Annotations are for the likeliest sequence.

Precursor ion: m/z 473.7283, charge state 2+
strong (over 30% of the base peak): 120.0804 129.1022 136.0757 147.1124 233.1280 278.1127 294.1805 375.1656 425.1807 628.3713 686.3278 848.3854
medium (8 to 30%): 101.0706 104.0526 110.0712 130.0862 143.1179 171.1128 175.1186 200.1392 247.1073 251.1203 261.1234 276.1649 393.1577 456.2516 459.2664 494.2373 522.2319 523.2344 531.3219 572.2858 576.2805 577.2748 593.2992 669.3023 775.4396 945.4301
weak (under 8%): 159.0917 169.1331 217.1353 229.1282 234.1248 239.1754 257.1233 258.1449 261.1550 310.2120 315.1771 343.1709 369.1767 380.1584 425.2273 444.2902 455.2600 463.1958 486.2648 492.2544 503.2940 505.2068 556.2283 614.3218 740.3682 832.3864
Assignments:
- 104.0526: imm(M)
- 120.0804: imm(F)
- 129.1022: y1-H2O
- 130.0862: y1-NH3
- 136.0757: imm(Y)
- 147.1124: y1
- 233.1280: a2
- 261.1234: b2
- 294.1805: y2
- 375.1656: b3
- 393.1577: internal NFM
- 425.1807: internal YNF
- 425.2273: y3
- 494.2373: a4
- 505.2068: b4-NH3
- 522.2319: b4
- 572.2858: y4
- 669.3023: y5-NH3
- 686.3278: y5
Best candidate: PYNFMFK
Confidence: firm, 98%
Formula: C47H63N9O10S
Calculated monoisotopic mass: 945.4419 Da
Precursor error: +0.2 ppm
Cleavages seen: 5 of 6
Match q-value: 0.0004
Measured neutral mass: 945.442 Da

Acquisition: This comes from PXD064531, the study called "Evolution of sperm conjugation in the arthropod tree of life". Sample conditions: organism: Cuerna striata; material: spermatostyles (pooled from several males); extract: SDS-PAGE gel slice, in-gel tryptic digest; fraction: gel slice 2. Digestion of the proteins employed trypsin. The measurements were made on Orbitrap Fusion Lumos.